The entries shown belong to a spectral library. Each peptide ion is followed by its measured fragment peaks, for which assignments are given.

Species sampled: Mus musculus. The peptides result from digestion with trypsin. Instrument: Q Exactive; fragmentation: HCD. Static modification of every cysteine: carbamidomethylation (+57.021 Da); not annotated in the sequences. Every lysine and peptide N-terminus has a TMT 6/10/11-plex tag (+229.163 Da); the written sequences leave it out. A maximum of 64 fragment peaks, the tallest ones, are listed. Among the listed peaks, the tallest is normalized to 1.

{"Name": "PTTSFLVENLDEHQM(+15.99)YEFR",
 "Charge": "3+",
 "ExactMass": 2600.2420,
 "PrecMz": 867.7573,
 "peakList": {"1206.520": [0.12, "y9-64"],"1158.659": 0.08,"1104.616": [0.08, "b8"],"1091.494": [0.10, "y8-64"],"1031.563": 0.09,"975.573": [0.17, "b7"],"962.447": [0.17, "y7-64"],"889.495": 0.06,"876.504": [0.64, "b6"],"848.510": [0.07, "a6"],"825.390": [0.20, "y6-64"],"808.368": 0.07,"763.420": [0.60, "b5"],"745.410": [0.16, "b5-18"],"735.424": [0.14, "a5"],"732.414": 0.21,"704.456": 0.11,"697.331": [0.24, "y5-64"],"616.351": [0.34, "b4"],"614.293": [0.11, "y4"],"603.372": 0.07,"598.340": [0.22, "b4-18"],"588.356": [0.06, "a4"],"577.355": 0.16,"576.392": 0.07,"529.319": [0.11, "b3"],"527.802": 0.11,"527.302": 0.09,"513.805": 0.12,"490.322": 0.19,"478.287": 0.08,"475.345": 0.10,"471.260": 0.48,"470.759": 0.31,"462.329": 0.06,"442.750": 0.32,"442.248": 0.23,"428.273": [0.06, "b2"],"393.234": 0.19,"377.239": 0.33,"376.276": 0.45,"376.199": 0.10,"373.208": 0.06,"349.244": 0.14,"345.198": 0.07,"322.188": [0.55, "y2"],"305.161": [0.09, "y2-17"],"267.109": 0.07,"266.125": 0.08,"249.098": 0.20,"230.170": [1.00, "cleaved tag"],"229.119": 0.08,"226.083": 0.08,"221.104": 0.10,"190.098": 0.09,"188.160": 0.10,"176.160": 0.06,"175.119": [0.30, "y1"],"158.093": [0.11, "y1-17"],"136.076": [0.08, "imm(Y)"],"124.087": 0.45,"120.081": [0.48, "imm(F)"],"110.072": [0.49, "imm(H)"],"102.056": [0.07, "imm(E)"]}}
Reliability: fairly confident, 95%